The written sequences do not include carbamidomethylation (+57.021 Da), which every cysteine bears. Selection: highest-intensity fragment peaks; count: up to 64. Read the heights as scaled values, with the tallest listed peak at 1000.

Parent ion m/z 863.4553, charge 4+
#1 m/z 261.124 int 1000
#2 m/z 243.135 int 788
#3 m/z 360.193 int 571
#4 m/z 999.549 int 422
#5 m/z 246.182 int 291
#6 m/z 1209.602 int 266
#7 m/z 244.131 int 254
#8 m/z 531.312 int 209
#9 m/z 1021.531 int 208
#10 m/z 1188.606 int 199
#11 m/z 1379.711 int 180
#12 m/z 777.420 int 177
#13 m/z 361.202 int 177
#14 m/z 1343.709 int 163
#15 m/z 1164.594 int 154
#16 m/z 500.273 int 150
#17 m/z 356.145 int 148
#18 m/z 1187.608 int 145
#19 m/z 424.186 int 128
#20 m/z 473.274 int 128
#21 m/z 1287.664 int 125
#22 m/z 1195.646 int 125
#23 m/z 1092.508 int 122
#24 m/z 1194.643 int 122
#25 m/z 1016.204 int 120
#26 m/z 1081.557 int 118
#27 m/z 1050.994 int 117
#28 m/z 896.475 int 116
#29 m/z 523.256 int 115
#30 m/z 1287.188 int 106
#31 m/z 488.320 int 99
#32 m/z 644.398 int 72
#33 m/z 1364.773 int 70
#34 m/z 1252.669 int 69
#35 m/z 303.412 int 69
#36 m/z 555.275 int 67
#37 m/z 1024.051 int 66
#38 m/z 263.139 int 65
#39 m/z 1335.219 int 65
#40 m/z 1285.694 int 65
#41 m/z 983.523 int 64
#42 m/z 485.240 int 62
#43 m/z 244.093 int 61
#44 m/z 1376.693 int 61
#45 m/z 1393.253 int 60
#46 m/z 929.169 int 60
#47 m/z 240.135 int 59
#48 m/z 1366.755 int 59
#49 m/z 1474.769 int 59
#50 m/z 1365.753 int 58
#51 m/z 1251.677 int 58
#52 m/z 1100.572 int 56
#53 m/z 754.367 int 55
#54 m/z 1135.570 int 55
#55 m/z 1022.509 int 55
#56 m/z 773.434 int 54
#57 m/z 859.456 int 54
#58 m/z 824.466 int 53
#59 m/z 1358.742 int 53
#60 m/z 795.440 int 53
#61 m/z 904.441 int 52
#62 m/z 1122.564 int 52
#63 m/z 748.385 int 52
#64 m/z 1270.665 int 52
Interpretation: EIYPYVIQELRPTLNELGISTPEELGLDKV and a sodium ion in place of a proton (+21.982 Da), position not fixed by the fragments
Match confidence: 90%
From protein: Cytochrome c oxidase subunit 5A, mitochondrial (COX5A, A0ABI7ZZN3); Organism: Felis catus
Peak annotations: 243.135 = b2; 360.193 = int(PYV); 999.549 = y9; 246.182 = y2; 531.312 = y5; 1188.606 = y11 iso1; 361.202 = y3; 1343.709 = y24(2+); 500.273 = y9(2+); 356.145 = int(PEE); 1187.608 = y11; 424.186 = int(YPY); 473.274 = int(PYVI); 523.256 = int(YPYV); 1287.188 = y23(2+); 644.398 = y6; 1024.051 = y19(2+); 1335.219 = y24-NH3(2+); 983.523 = y26(3+); 485.240 = b4-H2O; 1393.253 = y25(2+); 929.169 = y25(3+); 1474.769 = y26(2+); 1100.572 = y10; 1135.570 = b9; 773.434 = y7

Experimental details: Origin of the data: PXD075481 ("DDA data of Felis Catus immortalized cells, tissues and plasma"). Sample from Felis catus. Sample details: material: brain tissue; health: healthy. The sample was digested using trypsin. MS/MS on Q Exactive HF, fragmentation by HCD.